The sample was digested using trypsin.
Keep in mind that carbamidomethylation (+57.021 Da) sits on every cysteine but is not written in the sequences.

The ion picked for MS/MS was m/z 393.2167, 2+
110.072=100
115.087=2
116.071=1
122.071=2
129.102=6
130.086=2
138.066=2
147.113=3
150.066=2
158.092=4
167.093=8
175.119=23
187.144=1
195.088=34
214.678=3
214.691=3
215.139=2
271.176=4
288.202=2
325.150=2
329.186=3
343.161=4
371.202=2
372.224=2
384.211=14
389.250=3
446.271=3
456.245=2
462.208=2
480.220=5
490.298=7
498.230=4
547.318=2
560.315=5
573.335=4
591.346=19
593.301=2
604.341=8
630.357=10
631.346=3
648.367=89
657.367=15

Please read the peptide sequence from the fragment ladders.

From precursor m/z 393.2167 and charge 2+, the neutral mass comes to 784.419 Da.

The y-ion series, read from the C-terminus, with a start of 19.018 (water plus a proton):
y1 175.119: +156.101 = R
y2 288.202: +113.083 = L/I
y3 389.250: +101.048 = T
y4 490.298: +101.048 = T
y5 591.346: +101.048 = T
y6 648.367: +57.021 = G
End of the y ladder to MH+: 137.06 = H

Start at 1.007 (a proton) and follow the b series from the N-terminus:
b2 195.088: +194.081 = a gap consistent with G + H
b(n) 498.230: +303.142 = a gap consistent with M(+15.99) + R
Spacing between the final b ion and MH+ minus water: 269.19 = a gap consistent with L/I + R

HGTTTIR, calculated mass 784.419 Da, is the peptide that was matched. The masses do not tell L from I, so that choice is not read from the ladders.

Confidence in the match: secure
Peak labels: {"175.119": "y1", "288.202": "y2", "389.250": "y3", "490.298": "y4", "591.346": "y5", "648.367": "y6", "195.088": "b2", "498.230": "b5", "158.092": "y1-NH3", "271.176": "y2-NH3", "372.224": "y3-NH3", "573.335": "y5-H2O", "630.357": "y6-H2O", "631.346": "y6-NH3", "480.220": "b5-H2O", "593.301": "b6-H2O", "167.093": "a2", "384.211": "prec-H2O++", "187.144": "int TI-CO", "215.139": "int TI", "110.072": "imm. H"}